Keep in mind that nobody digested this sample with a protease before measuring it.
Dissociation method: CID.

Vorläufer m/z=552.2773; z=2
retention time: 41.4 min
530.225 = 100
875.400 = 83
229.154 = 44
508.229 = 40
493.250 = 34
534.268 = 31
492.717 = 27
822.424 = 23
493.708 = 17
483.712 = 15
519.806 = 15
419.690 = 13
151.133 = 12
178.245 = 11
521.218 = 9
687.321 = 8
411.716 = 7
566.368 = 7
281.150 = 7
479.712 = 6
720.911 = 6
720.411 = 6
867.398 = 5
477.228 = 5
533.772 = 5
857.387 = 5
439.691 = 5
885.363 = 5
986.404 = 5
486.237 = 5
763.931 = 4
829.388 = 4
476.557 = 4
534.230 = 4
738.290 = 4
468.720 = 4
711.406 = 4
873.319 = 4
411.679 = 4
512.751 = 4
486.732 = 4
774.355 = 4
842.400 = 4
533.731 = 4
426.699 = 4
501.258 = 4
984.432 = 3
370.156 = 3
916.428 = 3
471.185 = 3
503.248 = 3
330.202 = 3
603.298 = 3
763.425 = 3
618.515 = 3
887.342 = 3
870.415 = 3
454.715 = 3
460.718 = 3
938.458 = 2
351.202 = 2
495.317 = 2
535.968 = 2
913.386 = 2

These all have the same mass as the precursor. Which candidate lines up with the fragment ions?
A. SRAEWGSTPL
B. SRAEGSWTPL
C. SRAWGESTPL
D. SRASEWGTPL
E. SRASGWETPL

C, namely SRAWGESTPL. How many b and y ions match? 6 for A, 5 for B, 8 for C, 5 for D and 5 for E.

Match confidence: very high
What each peak is: 229.15 (y2+) | 330.20 (y3+) | 603.30 (y6+) | 501.26 (b4+) | 687.32 (b6+) | 774.36 (b7+) | 875.40 (b8+) | 486.73 (b9++) | 842.40 (y8-H2O+) | 857.39 (b8-H2O+)